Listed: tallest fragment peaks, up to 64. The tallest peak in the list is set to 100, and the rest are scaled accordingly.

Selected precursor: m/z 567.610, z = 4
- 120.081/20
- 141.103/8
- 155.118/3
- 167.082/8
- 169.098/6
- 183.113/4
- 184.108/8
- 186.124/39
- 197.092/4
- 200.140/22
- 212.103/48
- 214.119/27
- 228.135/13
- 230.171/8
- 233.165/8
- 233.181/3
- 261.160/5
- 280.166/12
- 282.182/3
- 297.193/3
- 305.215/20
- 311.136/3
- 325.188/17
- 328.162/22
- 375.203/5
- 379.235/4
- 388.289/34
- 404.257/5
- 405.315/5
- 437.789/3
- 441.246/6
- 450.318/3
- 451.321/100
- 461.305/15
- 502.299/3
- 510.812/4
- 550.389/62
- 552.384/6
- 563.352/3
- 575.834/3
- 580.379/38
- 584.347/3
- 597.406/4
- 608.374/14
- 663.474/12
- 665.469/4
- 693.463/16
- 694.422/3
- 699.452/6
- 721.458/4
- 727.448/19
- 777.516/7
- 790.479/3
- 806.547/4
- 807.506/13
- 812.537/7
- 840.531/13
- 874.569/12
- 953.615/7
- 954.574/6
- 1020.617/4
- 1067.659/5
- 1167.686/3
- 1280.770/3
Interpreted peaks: 120.081 imm. F; 184.108 internal-PN-CO; 186.124 a2; 197.092 b2-NH3; 200.140 internal-NI-CO; 212.103 internal-PN; 214.119 b2; 228.135 internal-NI; 233.165 internal-IF-CO; 261.160 internal-IF; 305.215 whole tag; 311.136 b3-NH3; 325.188 internal-IPN; 328.162 b3; 375.203 internal-NIF; 437.789 y5^2; 441.246 b4; 451.321 y1; 502.299 b6-NH3^2; 510.812 b6^2; 550.389 y2; 552.384 internal-FK(tmtpro)-CO; 563.352 parent-NH3^4; 575.834 b7-NH3^2; 580.379 internal-FK(tmtpro); 584.347 b7^2; 663.474 y3; 693.463 internal-IFK(tmtpro); 727.448 internal-FK(tmtpro)F; 777.516 y4; 806.547 internal-K(tmtpro)FII; 807.506 internal-NIFK(tmtpro); 840.531 internal-IFK(tmtpro)F; 874.569 y5; 1020.617 b6; 1167.686 b7; 1280.770 b8
Best match: NVNIFK(tmtpro)FIIPNIVK(tmtpro)
Assignment confidence: 99%
Modifications: a TMTpro tag on K6 and a TMTpro tag on K14
Calculated monoisotopic mass: 2266.4062 Da
Cleavages seen: 11 of 13
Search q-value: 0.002
Species: Mus musculus
Neutral mass: 2266.411 Da
Residues whose order the peaks leave open: N1-V2, F5-K6

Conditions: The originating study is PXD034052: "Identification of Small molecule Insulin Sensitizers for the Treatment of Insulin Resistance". Sampled organism(s): Mus musculus. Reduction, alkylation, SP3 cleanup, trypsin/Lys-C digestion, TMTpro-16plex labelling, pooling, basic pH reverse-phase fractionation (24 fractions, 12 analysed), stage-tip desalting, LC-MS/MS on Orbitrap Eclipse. Sample conditions: multiplex: pooled TMTpro-16plex channels of mixed experimental conditions. Protease: trypsin. Instrument used: Orbitrap Eclipse. Fragmentation used: HCD.